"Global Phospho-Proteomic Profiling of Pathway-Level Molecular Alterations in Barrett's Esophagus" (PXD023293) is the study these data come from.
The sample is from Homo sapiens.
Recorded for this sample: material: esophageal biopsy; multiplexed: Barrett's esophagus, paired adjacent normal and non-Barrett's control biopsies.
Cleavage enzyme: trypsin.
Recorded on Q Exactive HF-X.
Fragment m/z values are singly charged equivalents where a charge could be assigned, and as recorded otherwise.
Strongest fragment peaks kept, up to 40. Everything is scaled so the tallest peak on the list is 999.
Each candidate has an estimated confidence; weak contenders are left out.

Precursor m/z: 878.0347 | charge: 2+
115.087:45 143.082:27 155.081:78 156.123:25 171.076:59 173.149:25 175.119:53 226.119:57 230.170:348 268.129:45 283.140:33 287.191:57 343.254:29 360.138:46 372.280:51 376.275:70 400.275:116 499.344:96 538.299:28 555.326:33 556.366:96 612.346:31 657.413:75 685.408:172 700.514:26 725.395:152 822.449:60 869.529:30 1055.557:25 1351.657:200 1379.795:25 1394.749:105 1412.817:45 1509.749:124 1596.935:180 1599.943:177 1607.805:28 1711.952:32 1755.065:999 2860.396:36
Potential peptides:
1. [TMT6plex]-IK[TMT6plex]SFTTNEK[TMT6plex]: highly likely, 85%
Modified residues: a TMT 6/10/11-plex tag on the N-terminus, a TMT 6/10/11-plex tag on K2 and a TMT 6/10/11-plex tag on K9
Formula: C71[13C]12H138N15[15N]3O22
Theoretical neutral mass: 1754.0547 Da
Share of listed intensity explained: 41%
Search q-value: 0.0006
Residues the ladder does not order: S3-E8
What each peak is: 230.170 = tag ion, 343.254 = b(1), 376.275 = y(1), 700.514 = b(2), 869.529 = prec-17^2+, 1055.557 = y(7), 1379.795 = b(8), 1412.817 = y(8), 1755.065 = prec